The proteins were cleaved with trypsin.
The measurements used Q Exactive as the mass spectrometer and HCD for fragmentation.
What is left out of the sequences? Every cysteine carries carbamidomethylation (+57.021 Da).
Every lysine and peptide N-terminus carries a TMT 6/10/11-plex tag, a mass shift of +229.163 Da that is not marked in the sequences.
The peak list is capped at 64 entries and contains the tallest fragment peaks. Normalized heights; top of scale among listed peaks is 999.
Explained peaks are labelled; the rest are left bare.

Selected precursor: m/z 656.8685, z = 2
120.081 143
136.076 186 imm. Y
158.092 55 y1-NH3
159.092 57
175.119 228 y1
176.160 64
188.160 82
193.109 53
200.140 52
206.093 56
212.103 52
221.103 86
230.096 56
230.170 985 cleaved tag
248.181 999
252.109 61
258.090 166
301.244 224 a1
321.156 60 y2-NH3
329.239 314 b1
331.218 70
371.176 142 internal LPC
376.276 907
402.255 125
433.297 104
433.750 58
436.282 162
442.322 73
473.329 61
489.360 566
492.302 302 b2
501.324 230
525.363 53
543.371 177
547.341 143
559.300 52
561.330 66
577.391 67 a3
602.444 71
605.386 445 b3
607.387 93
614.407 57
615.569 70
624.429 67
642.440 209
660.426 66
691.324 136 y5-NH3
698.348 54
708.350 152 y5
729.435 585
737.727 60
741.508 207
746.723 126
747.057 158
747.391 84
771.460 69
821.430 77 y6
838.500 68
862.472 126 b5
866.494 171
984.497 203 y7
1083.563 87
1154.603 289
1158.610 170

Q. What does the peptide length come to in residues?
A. 8 residues long.

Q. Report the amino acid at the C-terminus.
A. R, that is, arginine.

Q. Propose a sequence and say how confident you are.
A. VYLPCIYR, probability 0.99